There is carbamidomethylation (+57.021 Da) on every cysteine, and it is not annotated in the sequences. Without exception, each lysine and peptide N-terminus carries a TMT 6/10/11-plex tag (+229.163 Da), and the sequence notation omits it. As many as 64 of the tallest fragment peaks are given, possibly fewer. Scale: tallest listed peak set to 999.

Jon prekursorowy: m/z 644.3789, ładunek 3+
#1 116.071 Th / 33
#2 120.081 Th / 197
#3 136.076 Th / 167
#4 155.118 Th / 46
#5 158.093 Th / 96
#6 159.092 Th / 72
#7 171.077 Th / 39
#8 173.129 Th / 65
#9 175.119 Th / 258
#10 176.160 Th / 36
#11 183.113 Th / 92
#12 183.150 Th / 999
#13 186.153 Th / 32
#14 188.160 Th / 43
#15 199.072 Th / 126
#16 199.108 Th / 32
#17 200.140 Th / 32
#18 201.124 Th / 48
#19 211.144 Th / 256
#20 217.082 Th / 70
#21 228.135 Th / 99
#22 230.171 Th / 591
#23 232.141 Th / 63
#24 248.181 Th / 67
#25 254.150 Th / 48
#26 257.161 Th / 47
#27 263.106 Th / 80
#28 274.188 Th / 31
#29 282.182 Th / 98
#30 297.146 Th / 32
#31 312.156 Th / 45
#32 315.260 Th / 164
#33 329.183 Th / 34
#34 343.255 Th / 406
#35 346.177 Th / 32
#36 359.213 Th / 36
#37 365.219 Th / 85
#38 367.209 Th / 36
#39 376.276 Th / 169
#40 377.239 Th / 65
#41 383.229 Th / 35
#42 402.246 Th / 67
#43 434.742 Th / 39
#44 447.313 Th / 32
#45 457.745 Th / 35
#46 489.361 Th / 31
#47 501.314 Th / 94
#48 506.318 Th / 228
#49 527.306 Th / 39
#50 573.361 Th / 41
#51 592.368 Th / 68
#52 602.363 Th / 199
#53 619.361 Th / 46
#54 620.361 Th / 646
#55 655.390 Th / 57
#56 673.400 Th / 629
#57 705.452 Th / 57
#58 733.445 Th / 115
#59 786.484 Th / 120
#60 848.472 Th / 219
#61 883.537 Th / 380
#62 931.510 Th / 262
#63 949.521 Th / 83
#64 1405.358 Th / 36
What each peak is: 175.12 y1; 274.19 y2; 402.25 y3; 501.31 y4; 602.36 y5; 673.40 y6; 786.48 y7; 883.54 y8; 343.26 b1; 506.32 b2; 620.36 b3; 733.45 b4; 848.47 b5; 949.52 b6; 158.09 y1-NH3; 257.16 y2-NH3; 655.39 y6-H2O; 931.51 b6-H2O; 315.26 a1; 592.37 a3; 705.45 a4; 173.13 int TV-CO; 183.11 int TV-H2O; 183.15 int PI-CO; 199.07 int DT-H2O; 200.14 int NL-CO; 201.12 int TV; 211.14 int PI; 217.08 int DT; 228.14 int NL; 282.18 int PIA; 329.18 int TVQ; 383.23 int PIAT; 136.08 Y immonium; 230.17 whole tag
Suggested sequence: IYNLDTVPIATVQVR - 99%
Formula: C85[13C]4H148N21[15N]O25
Theoretical neutral mass: 1930.1091 Da
Error: +3.0 ppm
Intensity explained: 81%
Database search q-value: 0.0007
Measured neutral mass: 1930.115 Da
Order taken from the database: none

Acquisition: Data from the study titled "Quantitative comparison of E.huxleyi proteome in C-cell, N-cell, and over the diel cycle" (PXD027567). Species: Emiliania huxleyi. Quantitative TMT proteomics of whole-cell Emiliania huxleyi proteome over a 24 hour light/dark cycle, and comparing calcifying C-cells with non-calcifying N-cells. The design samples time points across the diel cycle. Enzyme used for proteolysis: trypsin. Tandem mass spectra were obtained on Q Exactive HF by means of HCD fragmentation.